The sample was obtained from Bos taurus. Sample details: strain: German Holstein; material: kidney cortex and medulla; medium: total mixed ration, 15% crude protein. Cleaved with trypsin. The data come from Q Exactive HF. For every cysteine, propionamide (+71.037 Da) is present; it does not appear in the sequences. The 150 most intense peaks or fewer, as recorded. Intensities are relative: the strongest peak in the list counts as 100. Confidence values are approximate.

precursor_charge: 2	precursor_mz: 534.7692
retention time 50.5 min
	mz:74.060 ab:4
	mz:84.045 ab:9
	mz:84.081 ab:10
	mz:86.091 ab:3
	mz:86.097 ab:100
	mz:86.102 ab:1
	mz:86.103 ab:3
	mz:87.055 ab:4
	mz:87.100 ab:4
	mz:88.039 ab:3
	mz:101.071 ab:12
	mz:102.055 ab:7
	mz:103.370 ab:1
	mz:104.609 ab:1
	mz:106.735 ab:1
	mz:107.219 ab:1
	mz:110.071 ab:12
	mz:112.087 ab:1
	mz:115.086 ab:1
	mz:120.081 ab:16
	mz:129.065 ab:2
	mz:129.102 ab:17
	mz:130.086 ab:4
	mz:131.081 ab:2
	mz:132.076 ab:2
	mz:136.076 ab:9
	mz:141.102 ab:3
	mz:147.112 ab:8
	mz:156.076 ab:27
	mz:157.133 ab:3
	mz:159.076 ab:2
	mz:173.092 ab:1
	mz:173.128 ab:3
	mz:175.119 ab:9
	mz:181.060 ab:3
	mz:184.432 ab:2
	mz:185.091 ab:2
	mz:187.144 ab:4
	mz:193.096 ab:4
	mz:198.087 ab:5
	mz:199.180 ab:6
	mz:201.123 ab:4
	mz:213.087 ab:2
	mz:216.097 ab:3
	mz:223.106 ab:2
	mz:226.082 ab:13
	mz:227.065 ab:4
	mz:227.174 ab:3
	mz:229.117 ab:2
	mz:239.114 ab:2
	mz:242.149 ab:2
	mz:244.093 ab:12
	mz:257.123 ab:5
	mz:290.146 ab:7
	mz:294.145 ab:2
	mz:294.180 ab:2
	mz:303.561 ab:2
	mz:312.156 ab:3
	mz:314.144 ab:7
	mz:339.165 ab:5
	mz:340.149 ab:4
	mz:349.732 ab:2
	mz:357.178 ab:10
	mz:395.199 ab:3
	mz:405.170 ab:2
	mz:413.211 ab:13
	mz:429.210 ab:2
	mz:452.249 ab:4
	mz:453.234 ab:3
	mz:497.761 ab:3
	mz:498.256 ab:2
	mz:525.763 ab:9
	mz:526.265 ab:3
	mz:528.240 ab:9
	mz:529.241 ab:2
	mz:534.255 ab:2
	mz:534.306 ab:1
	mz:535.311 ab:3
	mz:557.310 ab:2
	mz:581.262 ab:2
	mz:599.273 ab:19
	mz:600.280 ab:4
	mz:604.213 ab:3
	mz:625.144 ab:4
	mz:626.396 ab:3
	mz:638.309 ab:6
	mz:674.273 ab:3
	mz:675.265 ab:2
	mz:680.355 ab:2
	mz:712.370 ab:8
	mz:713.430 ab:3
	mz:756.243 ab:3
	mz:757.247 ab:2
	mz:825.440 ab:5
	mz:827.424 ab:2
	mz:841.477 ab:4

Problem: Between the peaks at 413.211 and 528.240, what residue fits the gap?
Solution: A residue mass of 115.027, that of aspartate (D), matches the observed gap of 115.029.

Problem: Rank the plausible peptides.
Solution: QDLLADVGTH (99%)

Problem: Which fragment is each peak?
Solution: 86.097 -> imm(L/I); 156.076 -> y1; 599.273 -> y6; 413.211 -> y4; 226.082 -> b2-H2O; 244.093 -> b2; 110.071 -> imm(H); 101.071 -> a1; 357.178 -> b3; 525.763 -> prec-H2O++; 528.240 -> y5; 84.045 -> imm(Q-NH3); 712.370 -> y7; 314.144 -> y3; 199.180 -> internal LL-CO; 638.309 -> b6-H2O; 339.165 -> b3-H2O; 825.440 -> y8; 257.123 -> y2; 340.149 -> b3-NH3; 74.060 -> imm(T); 227.065 -> b2-NH3; 201.123 -> internal DL-CO; 452.249 -> b4-H2O; 600.280 -> y6 isotope; 395.199 -> y4-H2O; 216.097 -> a2; 526.265 -> prec-H2O++ isotope; 227.174 -> internal LL; 453.234 -> b4-NH3; 88.039 -> imm(D); 239.114 -> y2-H2O; 159.076 -> internal GT; 581.262 -> y6-H2O; 131.081 -> internal GT-CO; 229.117 -> internal DL; 529.241 -> y5 isotope

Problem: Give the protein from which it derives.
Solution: Protein FAM151A (FAM151A, F1N3E9), residues 577 to 586.

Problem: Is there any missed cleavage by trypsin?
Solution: There are none.